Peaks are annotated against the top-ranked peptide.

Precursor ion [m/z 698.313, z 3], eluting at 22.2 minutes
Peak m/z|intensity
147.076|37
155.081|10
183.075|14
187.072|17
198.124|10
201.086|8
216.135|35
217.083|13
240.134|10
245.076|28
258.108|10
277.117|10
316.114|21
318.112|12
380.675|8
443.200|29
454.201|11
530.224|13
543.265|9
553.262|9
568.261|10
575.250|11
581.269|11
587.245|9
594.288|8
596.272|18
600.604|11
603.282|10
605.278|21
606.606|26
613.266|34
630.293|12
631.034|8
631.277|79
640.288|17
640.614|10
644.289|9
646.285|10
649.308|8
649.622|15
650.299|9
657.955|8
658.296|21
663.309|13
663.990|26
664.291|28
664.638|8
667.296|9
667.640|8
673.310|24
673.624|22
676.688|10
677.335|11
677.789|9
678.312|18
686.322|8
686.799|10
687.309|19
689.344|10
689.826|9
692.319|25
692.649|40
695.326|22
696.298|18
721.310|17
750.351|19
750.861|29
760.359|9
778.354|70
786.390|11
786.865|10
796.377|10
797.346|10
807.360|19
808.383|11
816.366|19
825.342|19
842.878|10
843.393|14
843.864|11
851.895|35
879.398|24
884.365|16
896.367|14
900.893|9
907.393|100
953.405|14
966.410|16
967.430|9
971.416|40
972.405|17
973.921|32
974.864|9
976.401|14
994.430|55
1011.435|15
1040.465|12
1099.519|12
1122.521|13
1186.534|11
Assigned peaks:
m/z 147.076: y2
m/z 721.310: y7
m/z 884.365: y8
m/z 971.416: y9
m/z 1099.519: y10
m/z 1186.534: y11
m/z 658.296: y12^2
m/z 443.200: b4
m/z 530.224: b5
m/z 631.277: b6
m/z 778.354: b7
m/z 907.393: b8
m/z 454.201: b8^2
m/z 994.430: b9
m/z 1122.521: b10
m/z 605.278: b11^2
m/z 686.799: b12^2
m/z 750.861: b13^2
m/z 816.366: b14^2
m/z 851.895: b15^2
m/z 973.921: b17^2
m/z 258.108: y3-H2O
m/z 953.405: y9-H2O
m/z 649.308: y12-H2O^2
m/z 613.266: b6-H2O
m/z 760.359: b7-H2O
m/z 380.675: b7-H2O^2
m/z 976.401: b9-H2O
m/z 553.262: b10-NH3^2
m/z 596.272: b11-H2O^2
m/z 677.789: b12-H2O^2
m/z 678.312: b12-NH3^2
m/z 807.360: b14-H2O^2
m/z 842.878: b15-H2O^2
m/z 843.393: b15-NH3^2
m/z 900.893: b16-NH3^2
m/z 603.282: a6
m/z 750.351: a7
m/z 879.398: a8
m/z 692.319: parent-H2O^3
m/z 692.649: parent-NH3^3
m/z 183.075: int EA-H2O
m/z 187.072: int AD
m/z 198.124: int SK-H2O
m/z 201.086: int EA
m/z 216.135: int SK
m/z 217.083: int ES
m/z 245.076: int DE
m/z 277.117: int FE
m/z 316.114: int ADE
m/z 318.112: int MAD
m/z 972.405: y9 isotope
Potential peptides:
1) NRGDSTFESKSYKMADEAG 99%
Backbone bonds with an ion: 13 of 18; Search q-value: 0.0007; Source protein: Fibrinogen alpha chain (FGA, P02671); Protein's organism: Homo sapiens; Precursor neutral mass: 2091.917 Da

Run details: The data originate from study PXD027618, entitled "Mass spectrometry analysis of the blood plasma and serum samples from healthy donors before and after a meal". The sample was sourced from Homo sapiens. Conditions of this sample: material: blood serum; clinical group: healthy; extract: endogenous peptides (below 10 kDa ultrafiltrate, C18 desalted). The peptides were measured without protease digestion. Measurements were performed with Q Exactive HF as the instrument.